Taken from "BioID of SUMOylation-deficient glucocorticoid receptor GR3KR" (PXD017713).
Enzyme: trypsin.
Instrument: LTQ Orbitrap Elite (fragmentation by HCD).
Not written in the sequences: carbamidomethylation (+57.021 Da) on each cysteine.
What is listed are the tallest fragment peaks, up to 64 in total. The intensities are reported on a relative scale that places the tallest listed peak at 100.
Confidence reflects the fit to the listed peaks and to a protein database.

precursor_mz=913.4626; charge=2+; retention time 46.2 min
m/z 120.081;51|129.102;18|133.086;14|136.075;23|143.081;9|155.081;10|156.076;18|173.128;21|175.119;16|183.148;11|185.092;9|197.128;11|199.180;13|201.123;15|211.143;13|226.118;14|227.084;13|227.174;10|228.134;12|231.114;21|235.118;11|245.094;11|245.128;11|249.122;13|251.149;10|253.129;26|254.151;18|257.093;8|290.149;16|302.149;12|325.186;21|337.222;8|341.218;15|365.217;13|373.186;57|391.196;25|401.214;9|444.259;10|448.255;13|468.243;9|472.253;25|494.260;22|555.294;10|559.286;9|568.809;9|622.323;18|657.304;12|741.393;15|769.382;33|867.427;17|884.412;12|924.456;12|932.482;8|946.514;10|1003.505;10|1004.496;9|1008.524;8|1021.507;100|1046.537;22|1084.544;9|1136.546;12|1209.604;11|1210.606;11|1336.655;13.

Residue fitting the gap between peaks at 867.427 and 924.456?
The residue mass of glycine (G) is 57.021, which matches the gap of 57.029.

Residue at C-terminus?
Histidine (H)

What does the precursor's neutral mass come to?
The neutral mass is 1824.911 Da, from (m/z − 1.00728) × 2.

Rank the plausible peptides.
AAFTVSLDPGPLEQFPH [0.99]

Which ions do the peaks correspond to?
y9 = 1021.51, b4-H2O = 373.19, imm. F = 120.08, y2 = 253.13, b4 = 391.20, b5-H2O = 472.25, internal-PGPLE = 494.26, y1 = 156.08, y7 = 867.43, b3 = 290.15, y12 = 1336.66, internal-PGPL = 365.22, y8 = 924.46, y5 = 657.30, y2-H2O = 235.12, y9-H2O = 1003.51, internal-PLEQ = 468.24, b6-H2O = 559.29, b2 = 143.08

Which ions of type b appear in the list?
b2, b3 and b4.

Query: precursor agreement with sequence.
The calculated m/z is 913.4596, so the error is +3.3 ppm.

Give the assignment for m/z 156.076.
The annotation at m/z 156.076 is y1, which stands for the last residue (H), charge 1+.

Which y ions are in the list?
y1, y2, y5, y7, y8, y9 and y12.